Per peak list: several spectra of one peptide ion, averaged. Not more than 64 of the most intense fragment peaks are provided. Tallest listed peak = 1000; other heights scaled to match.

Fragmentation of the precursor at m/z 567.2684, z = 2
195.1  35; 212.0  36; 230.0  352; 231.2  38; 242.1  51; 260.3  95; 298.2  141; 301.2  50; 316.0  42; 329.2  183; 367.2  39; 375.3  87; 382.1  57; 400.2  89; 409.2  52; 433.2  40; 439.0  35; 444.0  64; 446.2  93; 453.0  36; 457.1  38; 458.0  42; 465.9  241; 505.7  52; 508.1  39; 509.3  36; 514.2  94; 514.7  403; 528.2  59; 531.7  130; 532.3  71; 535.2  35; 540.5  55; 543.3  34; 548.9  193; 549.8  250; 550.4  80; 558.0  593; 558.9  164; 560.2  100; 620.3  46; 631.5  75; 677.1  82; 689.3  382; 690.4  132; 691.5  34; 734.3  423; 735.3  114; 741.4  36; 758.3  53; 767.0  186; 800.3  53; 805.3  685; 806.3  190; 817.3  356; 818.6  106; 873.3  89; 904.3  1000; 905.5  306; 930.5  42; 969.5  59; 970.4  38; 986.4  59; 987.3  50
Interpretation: TQVAGYM(+15.99)YGK 99%
Formula: C50H76N12O16S | Matched intensity: 47% | Species: Schizosaccharomyces pombe
Identified fragments:
212.0,b2-H2O
230.0,b2
301.2,a3
329.2,b3
367.2,y3
382.1,b4-H2O
400.2,b4
457.1,b5
514.2,y4
558.0,precursor-H2O 2+
620.3,b6
677.1,y5
734.3,y6
735.3,y6 isotope
805.3,y7
806.3,y7 isotope
904.3,y8
930.5,b8
969.5,b9-H2O

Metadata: Sample origin: Schizosaccharomyces pombe. Fragmentation used: CID. Fragment m/z values are accurate only to about 0.5.